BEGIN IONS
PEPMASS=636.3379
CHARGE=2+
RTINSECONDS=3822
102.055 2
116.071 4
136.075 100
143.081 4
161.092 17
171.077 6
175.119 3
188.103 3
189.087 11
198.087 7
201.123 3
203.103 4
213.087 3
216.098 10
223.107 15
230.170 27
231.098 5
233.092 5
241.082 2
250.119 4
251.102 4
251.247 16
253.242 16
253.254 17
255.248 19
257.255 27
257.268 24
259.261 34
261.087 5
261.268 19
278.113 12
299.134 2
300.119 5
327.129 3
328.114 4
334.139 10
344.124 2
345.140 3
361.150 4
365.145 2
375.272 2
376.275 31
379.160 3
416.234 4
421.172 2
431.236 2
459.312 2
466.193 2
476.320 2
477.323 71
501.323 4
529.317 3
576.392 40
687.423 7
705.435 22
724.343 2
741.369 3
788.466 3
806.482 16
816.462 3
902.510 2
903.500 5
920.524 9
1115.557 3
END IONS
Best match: TSYNTEVTK[TMT6plex] (prob. 99%)
Monoisotopic mass: 1270.6608 Da
Mass error: +0.4 ppm
Explained intensity: 67%
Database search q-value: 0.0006
Protein match: Obscurin-RhoGEF (MGAL_10B050380, A0A8B6D3Z8)
Residues the ladder does not order: T1-S2
Fragment ions: 102.06 imm. E; 136.08 imm. Y; 161.09 a2; 171.08 b2-H2O; 188.10 int. NT-CO; 189.09 b2; 198.09 int. NT-H2O; 201.12 int. VT; 203.10 int. TE-CO; 213.09 int. TE-H2O; 216.10 int. NT; 223.11 int. SY-CO; 230.17 cleaved tag; 231.10 int. TE; 233.09 int. SY-H2O; 250.12 int. YN-CO; 251.10 int. SY; 278.11 int. YN; 327.13 int. NTE-H2O; 334.14 b3-H2O; 345.14 int. NTE; 361.15 int. YNT-H2O; 365.15 int. SYN; 376.28 y1; 379.16 int. YNT; 459.31 y2-H2O; 466.19 b4; 477.32 y2; 576.39 y3; 687.42 y4-H2O; 705.44 y4; 788.47 y5-H2O; 806.48 y5; 902.51 y6-H2O; 903.50 y6-NH3; 920.52 y6

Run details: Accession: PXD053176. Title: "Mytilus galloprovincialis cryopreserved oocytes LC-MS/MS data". Sample from Mytilus galloprovincialis. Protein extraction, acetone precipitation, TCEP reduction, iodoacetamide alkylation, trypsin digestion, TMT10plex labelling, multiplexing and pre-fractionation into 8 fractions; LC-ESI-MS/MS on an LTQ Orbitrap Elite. Sample conditions: material: oocytes; multiplexed conditions: seawater control, DMSO 1.5 M, ethylene glycol 1.5 M, each cryoprotectant with flash freezing or monitored slow freezing; fraction: 1. Proteolysis was carried out with trypsin. Instrument | LTQ Orbitrap Elite.